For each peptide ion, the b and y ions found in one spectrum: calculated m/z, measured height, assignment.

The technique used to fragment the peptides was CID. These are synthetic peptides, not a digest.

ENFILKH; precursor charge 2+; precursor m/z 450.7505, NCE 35
156.077	100	y1
244.093	17	b2
255.674	2	y4++
284.172	22	y2
329.208	14	y5++
373.216	34	b6++
386.229	49	y6++
391.161	24	b3
397.256	53	y3
504.245	17	b4
510.340	39	y4
617.329	23	b5
657.408	36	y5
745.424	11	b6
771.451	2	y6

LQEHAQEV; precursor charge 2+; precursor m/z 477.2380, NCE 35
242.150	13	b2
247.129	7	y2
354.177	11	b6++
371.193	2	b3
375.187	4	y3
418.698	100	b7++
420.696	3	y7++
446.225	12	y4
508.251	7	b4
579.289	8	b5
583.283	3	y5
707.347	50	b6
712.326	21	y6
836.390	29	b7
840.385	2	y7

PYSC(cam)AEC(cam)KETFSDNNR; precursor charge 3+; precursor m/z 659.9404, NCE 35
259.620	5	y4++
261.123	8	b2
289.162	2	y2
348.155	5	b3
376.670	3	y6++
403.205	20	y3
427.194	2	y7++
491.715	2	y8++
498.699	3	b8++
508.186	5	b4
518.232	16	y4
555.762	5	y9++
563.221	13	b9++
579.223	5	b5
605.264	46	y5
613.744	30	b10++
635.778	21	y10++
687.279	8	b11++
700.299	10	y11++
708.266	10	b6
730.795	5	b12++
735.818	8	y12++
752.332	23	y6
788.308	8	b13++
815.833	16	y13++
845.330	3	b14++
853.380	18	y7
859.349	100	y14++
868.296	8	b7
902.351	3	b15++
940.881	30	y15++
982.422	8	y8
996.391	5	b8

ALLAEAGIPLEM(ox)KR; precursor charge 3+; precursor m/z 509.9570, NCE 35
185.128	8	b2
298.213	5	b3
369.250	3	b4
395.218	2	y6++
480.271	5	y8++
498.292	2	b5
569.329	2	b6
580.311	16	y10++
615.829	38	y11++
672.371	100	y12++

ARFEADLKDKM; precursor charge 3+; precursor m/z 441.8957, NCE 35
150.058	3	y1
252.632	2	b4++
261.141	2	y4++
278.153	3	y2
317.683	100	y5++
375.214	3	b3
393.180	9	y3
402.206	2	b7++
410.715	11	y7++
504.257	10	b4
521.275	8	y4
523.767	5	b9++
548.771	1	y9++
575.294	2	b5
587.814	11	b10++
634.359	1	y5
690.321	53	b6
803.405	3	b7

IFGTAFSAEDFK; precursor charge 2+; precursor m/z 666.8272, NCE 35
261.160	19	b2
294.181	13	y2
318.181	6	b3
409.208	9	y3
419.229	9	b4
490.266	20	b5
508.240	6	y9++
536.751	13	y10++
538.251	16	y4
609.288	29	y5
610.285	39	y11++
637.334	14	b6
696.320	39	y6
724.366	3	b7
795.404	4	b8
843.388	93	y7
914.425	40	y8
924.446	4	b9
1015.473	13	y9
1039.473	14	b10
1072.495	100	y10
1186.542	4	b11
1219.563	7	y11